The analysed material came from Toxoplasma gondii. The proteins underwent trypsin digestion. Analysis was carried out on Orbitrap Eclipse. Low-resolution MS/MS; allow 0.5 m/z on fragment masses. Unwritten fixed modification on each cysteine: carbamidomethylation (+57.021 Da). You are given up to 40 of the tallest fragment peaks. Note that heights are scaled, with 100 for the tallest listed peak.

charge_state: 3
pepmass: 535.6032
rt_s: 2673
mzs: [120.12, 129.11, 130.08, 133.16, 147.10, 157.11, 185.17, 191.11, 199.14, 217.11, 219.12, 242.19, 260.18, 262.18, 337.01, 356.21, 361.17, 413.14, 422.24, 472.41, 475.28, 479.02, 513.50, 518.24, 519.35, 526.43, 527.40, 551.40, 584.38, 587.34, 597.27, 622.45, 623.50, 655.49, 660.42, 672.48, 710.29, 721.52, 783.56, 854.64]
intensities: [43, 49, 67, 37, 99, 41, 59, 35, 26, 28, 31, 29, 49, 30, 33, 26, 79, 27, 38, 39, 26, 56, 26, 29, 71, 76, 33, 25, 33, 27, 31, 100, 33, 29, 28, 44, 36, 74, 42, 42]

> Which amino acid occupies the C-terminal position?
K = lysine.

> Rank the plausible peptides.
LAGASPSNGEVAEFAGK (prob. 99%)

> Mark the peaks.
[(147.10, "y1 +K"), (422.24, "y4 +FAG"), (551.40, "y5 +E"), (622.45, "y6 +A"), (721.52, "y7 +V"), (185.17, "b2 +LA"), (242.19, "b3 +G"), (584.38, "b7"), (129.11, "y1-18"), (157.11, "a2"), (120.12, "imm. F"), (623.50, "y6 isotope")]

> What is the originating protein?
Calmodulin (TGME49_311260, A0A125YRC5), residues 31 to 47.

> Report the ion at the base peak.
At m/z 622.45 the ion is y6, which denotes the last 6 residues (AEFAGK), charge 1+.